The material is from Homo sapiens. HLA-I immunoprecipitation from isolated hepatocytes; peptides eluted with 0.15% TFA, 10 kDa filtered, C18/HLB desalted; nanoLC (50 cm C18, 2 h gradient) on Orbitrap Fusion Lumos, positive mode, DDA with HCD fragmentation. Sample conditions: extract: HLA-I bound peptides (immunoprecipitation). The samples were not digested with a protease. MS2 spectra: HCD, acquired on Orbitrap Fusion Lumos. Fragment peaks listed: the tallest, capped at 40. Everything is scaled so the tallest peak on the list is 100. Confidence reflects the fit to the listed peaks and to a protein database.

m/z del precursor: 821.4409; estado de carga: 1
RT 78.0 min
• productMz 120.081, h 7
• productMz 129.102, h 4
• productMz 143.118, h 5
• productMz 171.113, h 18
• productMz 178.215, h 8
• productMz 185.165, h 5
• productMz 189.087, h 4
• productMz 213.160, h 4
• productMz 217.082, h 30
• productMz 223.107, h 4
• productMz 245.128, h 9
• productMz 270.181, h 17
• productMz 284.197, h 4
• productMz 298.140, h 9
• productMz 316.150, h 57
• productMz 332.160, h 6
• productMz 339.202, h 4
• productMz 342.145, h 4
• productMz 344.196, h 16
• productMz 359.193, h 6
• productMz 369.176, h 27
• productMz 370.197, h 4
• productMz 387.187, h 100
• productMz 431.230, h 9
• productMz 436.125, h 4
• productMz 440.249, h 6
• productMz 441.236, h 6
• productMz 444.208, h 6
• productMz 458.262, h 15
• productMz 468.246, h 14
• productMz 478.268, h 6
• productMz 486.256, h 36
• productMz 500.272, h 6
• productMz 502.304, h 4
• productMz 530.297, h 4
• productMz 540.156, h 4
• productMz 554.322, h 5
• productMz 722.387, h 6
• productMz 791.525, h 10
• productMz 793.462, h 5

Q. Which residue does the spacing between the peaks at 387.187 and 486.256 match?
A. The gap equals 99.069 and corresponds to valine (V), which has a residue mass of 99.068.

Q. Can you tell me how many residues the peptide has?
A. A total of 8 residues.

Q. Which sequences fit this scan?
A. SEVAVIGF
Match confidence: near certain
Alternatives: none

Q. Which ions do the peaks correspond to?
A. 223.107 -> y2 | 217.082 -> b2 | 316.150 -> b3 | 387.187 -> b4 | 486.256 -> b5 | 369.176 -> b4-H2O | 468.246 -> b5-H2O | 189.087 -> a2 | 359.193 -> a4 | 458.262 -> a5 | 143.118 -> int(VA-CO) | 171.113 -> int(VA) | 185.165 -> int(VI-CO) | 213.160 -> int(VI) | 270.181 -> int(VAV) | 284.197 -> int(AVI) | 120.081 -> Imm-F

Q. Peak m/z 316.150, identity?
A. It is b3 at m/z 316.150: the first 3 residues (SEV), charge 1+.